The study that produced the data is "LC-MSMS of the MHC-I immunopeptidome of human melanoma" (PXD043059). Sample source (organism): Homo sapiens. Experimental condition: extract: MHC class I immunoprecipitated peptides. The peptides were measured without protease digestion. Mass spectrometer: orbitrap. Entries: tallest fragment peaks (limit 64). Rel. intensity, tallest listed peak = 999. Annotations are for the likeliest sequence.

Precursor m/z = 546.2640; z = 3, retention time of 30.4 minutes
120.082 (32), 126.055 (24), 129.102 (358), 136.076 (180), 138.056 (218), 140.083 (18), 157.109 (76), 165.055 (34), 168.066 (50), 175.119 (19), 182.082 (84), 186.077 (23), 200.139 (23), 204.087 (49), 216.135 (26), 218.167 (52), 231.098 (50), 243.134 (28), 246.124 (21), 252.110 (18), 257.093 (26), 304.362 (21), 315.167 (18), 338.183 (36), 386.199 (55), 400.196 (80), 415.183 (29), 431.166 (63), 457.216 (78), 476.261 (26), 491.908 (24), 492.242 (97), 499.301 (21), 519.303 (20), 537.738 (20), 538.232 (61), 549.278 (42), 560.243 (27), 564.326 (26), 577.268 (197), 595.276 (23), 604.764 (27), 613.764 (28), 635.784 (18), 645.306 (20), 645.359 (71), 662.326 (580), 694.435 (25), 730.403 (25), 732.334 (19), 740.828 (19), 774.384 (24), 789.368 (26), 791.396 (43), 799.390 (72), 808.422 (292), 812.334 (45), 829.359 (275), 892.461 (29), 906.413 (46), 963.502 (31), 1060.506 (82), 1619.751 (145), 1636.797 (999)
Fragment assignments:
y1+: 182.082
y2+: 338.183
y5+: 808.422
y7+: 1060.506
y8++: 595.276
y10++: 740.828
b4+: 577.268
b6+: 829.359
b6++: 415.183
y5-NH3+: 791.396
y6-NH3+: 906.413
y10-NH3++: 732.334
b4-NH3+: 560.243
b6-NH3+: 812.334
a4+: 549.278
imm. Y: 136.076
Candidates, best first: {"RQYEHDQWRRY": "99%"}
Monoisotopic mass: 1635.7655 Da
Share of listed intensity explained: 27%
Cleavages seen: 6 of 10
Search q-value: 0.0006
Source protein: Constitutive coactivator of peroxisome proliferator-activated receptor gamma (FAM120B, Q96EK7)
Protein positions: 900-910
Protein's organism: Homo sapiens
Precursor neutral mass: 1635.770 Da
Residues whose order the peaks leave open: Q2-Y3, H5-D6, Q7-R9